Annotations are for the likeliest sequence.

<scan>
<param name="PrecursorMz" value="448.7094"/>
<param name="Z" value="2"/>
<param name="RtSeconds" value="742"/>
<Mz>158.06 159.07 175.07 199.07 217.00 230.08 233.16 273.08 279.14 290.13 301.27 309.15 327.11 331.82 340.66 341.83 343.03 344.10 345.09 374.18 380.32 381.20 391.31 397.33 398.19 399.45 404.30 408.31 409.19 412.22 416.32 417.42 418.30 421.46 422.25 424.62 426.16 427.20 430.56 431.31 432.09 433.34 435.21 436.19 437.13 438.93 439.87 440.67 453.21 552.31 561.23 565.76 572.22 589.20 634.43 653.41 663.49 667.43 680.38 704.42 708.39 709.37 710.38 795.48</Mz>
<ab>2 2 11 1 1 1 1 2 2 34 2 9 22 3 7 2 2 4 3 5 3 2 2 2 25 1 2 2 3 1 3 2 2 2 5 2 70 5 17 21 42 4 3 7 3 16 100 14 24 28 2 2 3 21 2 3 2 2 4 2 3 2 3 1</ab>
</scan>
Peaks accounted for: 175.07 -> y1; 290.13 -> y2; 453.21 -> y3; 552.31 -> y4; 680.38 -> y5; 340.66 -> y5++; 345.09 -> b3; 435.21 -> y3-H2O; 436.19 -> y3-NH3; 327.11 -> b3-H2O; 426.16 -> b4-H2O; 589.20 -> b5-H2O; 439.87 -> precursor-H2O++; 437.13 -> y3-NH3 isotope
Potential peptides:
#1 ESQVYDR, 99%
Modifications: none
Backbone bonds with an ion: 5 of 6

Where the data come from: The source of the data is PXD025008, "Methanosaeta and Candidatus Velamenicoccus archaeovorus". Differential ultracentrifugation (10 000 S and 100 S), protein extraction, SDS-PAGE with 10 slices per lane, in-gel trypsin digestion, C18 ZipTip cleanup, Easy-nLC II nano-HPLC with LTQ Orbitrap Velos MS/MS. Sample details: run type: fraction series; organism: Methanosaeta and Candidatus Velamenicoccus archaeovorus (enrichment culture); material: cells; medium: methanogenic medium with limonene as carbon source; extract: 10 000 S pellet (10kS cells); fraction: gel slice 02. The enzyme used for digestion was trypsin. Fragmentation: CID; instrument: LTQ Orbitrap Velos. Fragment m/z values are accurate only to about 0.5.